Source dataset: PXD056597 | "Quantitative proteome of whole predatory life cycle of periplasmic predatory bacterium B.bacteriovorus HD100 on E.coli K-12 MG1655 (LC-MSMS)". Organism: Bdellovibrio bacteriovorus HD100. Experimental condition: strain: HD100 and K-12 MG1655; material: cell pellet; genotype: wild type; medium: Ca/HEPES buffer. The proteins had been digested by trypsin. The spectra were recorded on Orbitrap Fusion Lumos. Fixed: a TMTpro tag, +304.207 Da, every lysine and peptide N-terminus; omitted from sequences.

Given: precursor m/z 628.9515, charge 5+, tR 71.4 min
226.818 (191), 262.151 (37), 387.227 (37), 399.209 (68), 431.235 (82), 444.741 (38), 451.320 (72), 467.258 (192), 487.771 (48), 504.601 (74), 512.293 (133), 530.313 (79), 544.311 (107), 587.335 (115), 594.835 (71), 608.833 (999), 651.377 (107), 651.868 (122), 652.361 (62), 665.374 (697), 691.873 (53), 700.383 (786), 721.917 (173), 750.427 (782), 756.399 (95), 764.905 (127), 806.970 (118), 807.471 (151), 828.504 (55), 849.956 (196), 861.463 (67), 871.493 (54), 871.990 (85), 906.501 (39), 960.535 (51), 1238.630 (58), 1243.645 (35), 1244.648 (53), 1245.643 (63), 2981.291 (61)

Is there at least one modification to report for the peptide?
None.

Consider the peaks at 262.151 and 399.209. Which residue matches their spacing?
The distance between the peaks is 137.058, which fits the residue mass of histidine (H), 137.059.

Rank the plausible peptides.
GGNIRDGIELLGLEPENKDIHSR (confidence 99%)

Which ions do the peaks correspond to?
b9(2+) at 608.833, y9(2+) at 700.383, b12(2+) at 750.427, b10(2+) at 665.374, y12(2+) at 849.956, y9(3+) at 467.258, b11(2+) at 721.917, b13(2+) M+1 at 807.471, y4 at 512.293, y10(2+) at 764.905, b13(2+) at 806.970, y7(2+) at 587.335, b8(2+) at 544.311, b14(2+) M+1 at 871.990, y6(2+) at 530.313, y3 at 399.209, b14(2+) at 871.493, y9-NH3(2+) at 691.873, b21(3+) at 960.535, b7(2+) at 487.771, y13(2+) at 906.501, y2 at 262.151

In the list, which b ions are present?
b7, b8, b9, b10, b11, b12, b13, b14 and b21.